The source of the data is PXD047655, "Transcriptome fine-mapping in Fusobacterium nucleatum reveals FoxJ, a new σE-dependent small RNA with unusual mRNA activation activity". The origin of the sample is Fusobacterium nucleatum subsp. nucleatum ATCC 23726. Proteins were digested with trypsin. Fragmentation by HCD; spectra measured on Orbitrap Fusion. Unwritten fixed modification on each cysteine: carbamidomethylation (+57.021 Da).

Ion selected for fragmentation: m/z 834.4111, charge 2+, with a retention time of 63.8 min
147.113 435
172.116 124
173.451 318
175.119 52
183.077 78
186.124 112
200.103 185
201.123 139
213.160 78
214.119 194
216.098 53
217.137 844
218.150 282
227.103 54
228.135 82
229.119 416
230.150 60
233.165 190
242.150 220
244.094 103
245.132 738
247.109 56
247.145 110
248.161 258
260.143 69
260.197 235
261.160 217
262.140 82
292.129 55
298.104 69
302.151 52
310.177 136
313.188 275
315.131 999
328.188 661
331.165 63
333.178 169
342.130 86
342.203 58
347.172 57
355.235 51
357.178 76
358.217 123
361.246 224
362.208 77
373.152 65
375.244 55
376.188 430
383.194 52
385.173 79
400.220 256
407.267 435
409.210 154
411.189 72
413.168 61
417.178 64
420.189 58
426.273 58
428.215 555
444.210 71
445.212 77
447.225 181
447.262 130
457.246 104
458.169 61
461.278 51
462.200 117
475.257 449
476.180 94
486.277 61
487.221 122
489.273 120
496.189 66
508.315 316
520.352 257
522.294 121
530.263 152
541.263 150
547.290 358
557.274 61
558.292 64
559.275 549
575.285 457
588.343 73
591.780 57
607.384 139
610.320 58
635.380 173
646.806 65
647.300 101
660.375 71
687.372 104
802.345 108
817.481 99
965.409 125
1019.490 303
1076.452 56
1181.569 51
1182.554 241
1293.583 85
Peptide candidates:
1. MIIQYGGSMKPEN[Deamidated]AK (confidence 95%)
Matched intensity: 27%
Cleavages seen: 9 of 14
Measured neutral mass: 1666.808 Da
Peaks accounted for: 147.11 -> y1 | 201.12 -> y2-NH3 | 217.14 -> a2 | 218.15 -> y2 | 245.13 -> b2 | 333.18 -> y3 | 342.13 -> PEN[Deamidated] internal | 355.24 -> IIQ internal | 358.22 -> b3 | 413.17 -> PEN[Deamidated]A internal | 444.21 -> y4-H2O | 486.28 -> b4 | 541.26 -> y5-H2O | 559.28 -> y5 | 591.78 -> y11^2 | 646.81 -> y12-H2O^2 | 647.30 -> y12-NH3^2 | 687.37 -> y6 | 1019.49 -> y10 | 1182.55 -> y11 | 1293.58 -> y12-NH3